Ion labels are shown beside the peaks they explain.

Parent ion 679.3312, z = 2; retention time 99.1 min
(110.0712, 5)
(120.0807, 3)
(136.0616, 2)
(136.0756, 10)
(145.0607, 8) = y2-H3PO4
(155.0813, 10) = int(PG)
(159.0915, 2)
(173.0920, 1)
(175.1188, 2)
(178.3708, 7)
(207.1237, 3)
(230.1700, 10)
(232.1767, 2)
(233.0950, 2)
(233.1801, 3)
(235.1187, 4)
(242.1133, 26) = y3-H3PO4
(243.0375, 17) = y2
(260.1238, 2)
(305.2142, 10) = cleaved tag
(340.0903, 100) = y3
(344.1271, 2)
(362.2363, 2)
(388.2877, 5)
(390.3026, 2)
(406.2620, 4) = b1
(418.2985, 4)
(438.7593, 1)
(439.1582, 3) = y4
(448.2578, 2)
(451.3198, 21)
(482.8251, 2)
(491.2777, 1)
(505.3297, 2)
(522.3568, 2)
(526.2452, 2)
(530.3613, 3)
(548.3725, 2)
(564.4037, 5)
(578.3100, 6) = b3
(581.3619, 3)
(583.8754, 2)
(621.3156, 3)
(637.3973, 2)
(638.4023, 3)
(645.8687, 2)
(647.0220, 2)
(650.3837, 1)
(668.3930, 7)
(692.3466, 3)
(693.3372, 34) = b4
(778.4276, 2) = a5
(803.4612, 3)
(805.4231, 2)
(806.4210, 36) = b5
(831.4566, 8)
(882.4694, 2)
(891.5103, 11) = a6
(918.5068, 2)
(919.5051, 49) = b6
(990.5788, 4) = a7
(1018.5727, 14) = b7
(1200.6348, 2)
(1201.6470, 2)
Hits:
* [+304.2071]-TGDDLLVPGS[+79.9663] - secure
Error: -1.5 ppm
Bond coverage: 7 of 9
Protein's organism: Mus musculus
Neutral mass: 1356.648 Da
Order not fixed by the main ion series: G2-D3, G9-S10

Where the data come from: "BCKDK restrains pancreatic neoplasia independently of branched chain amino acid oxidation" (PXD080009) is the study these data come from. The sample originates from Mus musculus. Mouse pancreas tissue from a KRAS G12D PanIN model was analysed to study the role of BCKDK and BCKDH complex loss in pancreatic neoplasia. Phosphopeptides were enriched and quantified with TMT 16-plex labelling. The sample: material: pancreas tissue; extract: phosphopeptide enrichment (Fe-NTA). Digestion: trypsin. Setup: Orbitrap Fusion Lumos, HCD.